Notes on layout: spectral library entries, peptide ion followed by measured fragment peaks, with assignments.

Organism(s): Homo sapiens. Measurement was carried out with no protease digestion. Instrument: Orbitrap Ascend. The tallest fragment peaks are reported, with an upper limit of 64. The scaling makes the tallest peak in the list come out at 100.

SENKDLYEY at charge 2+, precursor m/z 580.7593
110.071 11
119.049 10
120.081 11
123.044 13
129.102 8
133.086 7
136.062 10
136.076 100 imm. Y
147.044 9
152.057 11
159.092 10
165.055 48
171.077 15
173.129 22
182.081 88 y1
182.091 9
188.071 51
189.087 31 a2
201.123 12
205.098 10
217.082 26 b2
221.093 9
226.119 10
247.108 22
265.120 9
267.109 7
293.114 91 y2-H2O
306.145 21
357.069 11
403.157 8
403.189 8
411.704 8
453.597 8
455.658 7
457.190 7
459.221 8 b4
469.208 8
471.258 9 int(NKDL)
478.223 9
520.279 11 int(KDLY)
527.192 12
550.186 9
556.242 7 b5-H2O
562.261 13
562.750 12
563.318 18
574.249 25 b5
634.319 17
669.316 12 b6-H2O
687.332 67 b6
706.859 8
745.356 9
763.360 33
822.400 11 a7
850.394 58 b7
853.387 17
908.478 8
926.436 9
944.431 21 y7
945.449 13
960.371 18
979.436 60 b8
1141.513 29
1149.791 8
Certainty: 99%

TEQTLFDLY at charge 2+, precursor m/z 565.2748
118.123 6
119.049 13
120.081 67 imm. F
123.044 17
129.102 17
133.086 21
136.076 73 imm. Y
147.044 18
159.092 20
165.055 47
166.086 27
177.113 8
182.081 100 y1
185.093 7
187.144 8
188.071 42
197.129 9
201.124 35
203.103 13 a2
205.098 10
212.103 7
213.087 7 b2-H2O
215.139 15
226.083 7
229.119 12
231.097 15 b2
233.165 13
237.492 7
240.098 10
244.094 6
249.160 12
253.119 8
255.175 6
257.082 9
263.103 15
267.135 7
295.166 19 y2
308.203 6
330.319 7
358.418 7
359.157 19 b3
425.253 18
459.222 10
460.205 17 b4
472.706 17
477.235 8 int(TLFD)
482.712 11
509.346 9
512.237 8
527.282 9
538.258 7
538.348 10
555.280 21 b5-H2O
556.743 14
573.290 9 b5
720.372 9
765.466 10
774.310 13
835.385 19 b7
869.541 13
878.546 14
912.451 10
1130.487 66
1132.146 10
Certainty: 99%

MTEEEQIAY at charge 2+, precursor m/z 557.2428
110.071 5
119.049 8
123.044 7
129.066 4
129.102 8
135.034 4
136.076 69 imm. Y
147.044 8
160.079 4
165.055 52
182.081 100 y1
197.129 4
205.101 4 a2
207.113 6
231.098 7 int(TE)
240.098 6 int(EQ-H2O)
241.082 8 int(EE-H2O)
242.150 11 int(QI)
243.134 7
253.119 48 y2
258.109 6 int(EQ)
259.093 8 int(EE)
344.128 6 b3-H2O
360.140 8 int(TEE)
369.140 11 int(EEQ-H2O)
374.645 5
387.152 10 int(EEQ)
422.203 7
440.213 8
444.208 6
455.159 4
458.225 5
460.311 7
468.247 4
473.170 7 b4-H2O
477.232 20 y4-NH3
489.183 5 int(TEEE)
491.181 14 b4
511.287 6
512.272 5
529.299 8
539.283 25
596.307 4
599.232 4
602.214 12 b5-H2O
617.241 5
620.223 21 b5
637.250 20
683.304 4
688.285 4
724.412 5
726.418 6
730.267 25 b6-H2O
748.283 92 b6
750.332 5
819.322 4
820.363 30
833.371 4 a7
843.357 16 b7-H2O
854.474 8
861.366 36 b7
914.394 6 b8-H2O
932.405 7 b8
1084.480 5
Certainty: 99%

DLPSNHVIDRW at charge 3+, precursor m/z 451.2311
110.071 3 imm. H
138.091 2
141.102 2
157.097 1 int(PS-CO)
157.134 3
159.092 2 imm. W
175.119 1
183.113 5
185.092 1 int(PS)
201.124 74 a2
204.603 2
229.119 3 b2
235.083 1
252.109 2 int(NH)
268.135 2
281.125 2 int(PSN-H2O)
299.135 3 int(PSN)
311.196 3
321.131 2 int(SNH-H2O)
322.114 1
339.141 3 int(SNH)
361.198 10 y2
367.186 3
403.230 3
408.199 7
419.167 2
436.194 14 int(PSNH)
438.209 2 int(SNHV)
453.218 2
469.246 12
470.744 1
476.225 9 y3
502.299 3
504.755 2 y8-H2O^2
507.269 2
535.262 5 int(PSNHV)
553.281 3 y9-H2O^2
589.310 33 y4
604.331 3
639.358 2
688.378 25 y5
717.415 5
733.264 2
763.372 3 b7
822.426 2
825.437 27 y6
840.434 4
887.417 2
901.456 6
919.476 5
922.453 3 y7-NH3
937.485 2
938.487 6
939.480 6 y7
991.474 2
1009.490 10 y8-NH3
1018.483 4
1019.472 2
1026.511 31 y8
1036.496 5
1037.479 3
1087.526 2
1106.541 15 y9-NH3
1123.564 100 y9
Certainty: 99%

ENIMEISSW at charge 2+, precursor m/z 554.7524
111.044 3
120.081 18
133.086 21
136.076 4
137.060 4
144.081 3
146.060 7
155.070 3
159.092 19 imm. W
166.087 5
177.112 7
184.074 5
187.087 2 y1-H2O
188.071 100
197.129 2
199.097 2
205.097 49 y1
215.140 3
217.083 2
217.138 2
221.092 2
226.082 8 b2-H2O
233.165 14
239.149 2
243.135 2
244.093 9 b2
246.124 3
259.123 3
261.090 11
261.160 4
263.154 2
269.162 6
274.119 4 y2-H2O
292.129 35 y2
294.145 3
311.172 10
339.167 9 b3-H2O
343.141 6
357.177 7 b3
361.151 3 y3-H2O
371.228 2
374.175 6 int(IME)
377.183 2
379.162 6 y3
395.193 3
459.199 2
461.208 3 int(MEIS)
470.207 5 b4-H2O
481.214 3
488.217 4 b4
496.205 3
513.226 2
599.250 4 b5-H2O
600.238 2 b5-NH3
617.261 8 b5
626.290 2
679.964 2
713.319 3 b6-NH3
716.303 3
730.349 3 b6
748.321 4
799.369 3 b7-H2O
847.387 9
927.406 2
Certainty: 99%